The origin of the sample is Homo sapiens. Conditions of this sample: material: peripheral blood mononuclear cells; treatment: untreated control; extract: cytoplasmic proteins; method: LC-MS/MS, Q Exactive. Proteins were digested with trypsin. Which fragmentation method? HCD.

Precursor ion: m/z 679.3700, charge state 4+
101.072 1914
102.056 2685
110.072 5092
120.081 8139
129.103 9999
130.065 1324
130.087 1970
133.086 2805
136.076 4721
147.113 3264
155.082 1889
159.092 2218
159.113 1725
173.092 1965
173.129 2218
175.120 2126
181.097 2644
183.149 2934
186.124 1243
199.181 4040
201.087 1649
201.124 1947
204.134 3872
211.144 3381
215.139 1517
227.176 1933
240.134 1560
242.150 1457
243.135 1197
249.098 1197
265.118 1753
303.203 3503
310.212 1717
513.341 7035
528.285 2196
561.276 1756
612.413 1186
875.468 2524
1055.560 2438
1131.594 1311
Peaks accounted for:
| m/z | ion |
|---|---|
| 147.113 | y1 |
| 204.134 | y2 |
| 303.203 | y3 |
| 513.341 | y5 |
| 612.413 | y6 |
| 201.087 | b2 |
| 129.103 | y1-H2O |
| 130.087 | y1-NH3 |
| 186.124 | y2-H2O |
| 561.276 | b5-H2O |
| 102.056 | a1 |
| 173.092 | a2 |
| 310.212 | int(VPL) |
| 101.072 | immonium Q |
| 110.072 | immonium H |
| 159.092 | immonium W |
Best hit: EAIQHPADEKLQEKAWGAVVPLVGK at M+1
Probability: 45%
Alternative assignments: EAIQHPADEKLQ[+0.9840]EKAWGAVVPLVGK (confidence 40%); EAIQ[+0.9840]HPADEKLQEKAWGAVVPLVGK (confidence 5%)
Source protein: CYFIP-related Rac1 interactor B (CYRIB, Q9NUQ9)
Location: 65-89
Observed mass: 2713.451 Da (M+1 peak)